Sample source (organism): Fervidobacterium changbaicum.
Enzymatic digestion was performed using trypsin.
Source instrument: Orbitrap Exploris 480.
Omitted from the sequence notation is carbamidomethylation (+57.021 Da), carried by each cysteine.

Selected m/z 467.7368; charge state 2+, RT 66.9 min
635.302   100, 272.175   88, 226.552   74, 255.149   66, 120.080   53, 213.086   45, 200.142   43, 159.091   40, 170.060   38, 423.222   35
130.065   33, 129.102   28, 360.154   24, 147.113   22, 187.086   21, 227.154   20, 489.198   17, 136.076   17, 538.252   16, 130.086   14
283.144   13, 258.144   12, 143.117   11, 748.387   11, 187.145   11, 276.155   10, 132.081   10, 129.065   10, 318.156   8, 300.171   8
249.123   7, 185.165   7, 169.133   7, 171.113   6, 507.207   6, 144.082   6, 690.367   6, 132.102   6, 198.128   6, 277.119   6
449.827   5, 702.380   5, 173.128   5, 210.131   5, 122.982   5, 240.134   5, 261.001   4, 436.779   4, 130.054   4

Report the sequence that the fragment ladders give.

The precursor ion at m/z 467.7368 carries charge 2+, so its neutral mass is 933.459 Da.

y series read C-terminus first; origin at water plus a proton (19.018):
y1 147.113: +128.095 = K
y2 276.155: +129.042 = E
y3 423.222: +147.067 = F
y4 538.252: +115.030 = D
y5 635.302: +97.050 = P
y6 748.387: +113.085 = L/I
The whole peptide (MH+) lies 186.08 above the last y ion, matching W

The peptide comes out as WLPDFEK, calculated mass 933.460 Da. The ladders do not distinguish L from I.

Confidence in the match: 99%
Annotated peaks: y1 at 147.11, y2 at 276.16, y3 at 423.22, y4 at 538.25, y5 at 635.30, y5^2 at 318.16, y6 at 748.39, b2 at 300.17, y1-18 at 129.10, y1-17 at 130.09, y2-18 at 258.14, a2 at 272.18, internal PD at 213.09, internal FE-28 at 249.12, internal FE at 277.12, internal PDF at 360.15, internal PDFE at 489.20, imm F at 120.08, imm W at 159.09